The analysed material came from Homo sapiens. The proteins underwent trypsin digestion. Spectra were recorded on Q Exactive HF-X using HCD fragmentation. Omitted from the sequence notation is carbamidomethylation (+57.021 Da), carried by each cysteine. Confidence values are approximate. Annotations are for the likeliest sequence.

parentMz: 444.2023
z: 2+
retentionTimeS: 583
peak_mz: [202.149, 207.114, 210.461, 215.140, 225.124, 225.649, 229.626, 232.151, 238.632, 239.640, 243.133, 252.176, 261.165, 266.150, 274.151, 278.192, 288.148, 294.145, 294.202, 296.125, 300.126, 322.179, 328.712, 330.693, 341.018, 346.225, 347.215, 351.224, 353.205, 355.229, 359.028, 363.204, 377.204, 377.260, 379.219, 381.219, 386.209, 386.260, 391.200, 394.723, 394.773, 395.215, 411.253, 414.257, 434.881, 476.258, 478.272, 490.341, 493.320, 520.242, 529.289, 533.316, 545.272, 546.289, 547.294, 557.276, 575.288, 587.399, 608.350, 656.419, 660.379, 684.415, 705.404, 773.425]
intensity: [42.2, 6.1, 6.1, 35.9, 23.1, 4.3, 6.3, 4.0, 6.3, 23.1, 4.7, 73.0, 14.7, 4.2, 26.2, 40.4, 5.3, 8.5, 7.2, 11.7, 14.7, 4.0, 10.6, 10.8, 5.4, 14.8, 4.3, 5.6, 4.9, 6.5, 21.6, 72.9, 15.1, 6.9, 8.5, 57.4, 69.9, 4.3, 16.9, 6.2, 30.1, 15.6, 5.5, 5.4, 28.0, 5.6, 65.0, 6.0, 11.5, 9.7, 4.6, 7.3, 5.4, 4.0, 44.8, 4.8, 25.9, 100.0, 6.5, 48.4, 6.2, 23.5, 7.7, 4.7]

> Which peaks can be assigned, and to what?
252.176 is y2+ +AR(+6); 381.219 is y3+ +E; 478.272 is y4+ +P; 239.640 is y4++; 243.133 is b2+ +EL; 363.204 is y3-H2O+; 547.294 is y5-H3PO4+; 274.151 is y5-H3PO4++; 660.379 is y6-H3PO4+; 330.693 is y6-H3PO4++; 225.124 is b2-H2O+; 215.140 is a2+; 395.215 is prec-H3PO4++

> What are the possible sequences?
ELS(ph)PEAR(+6), 0.99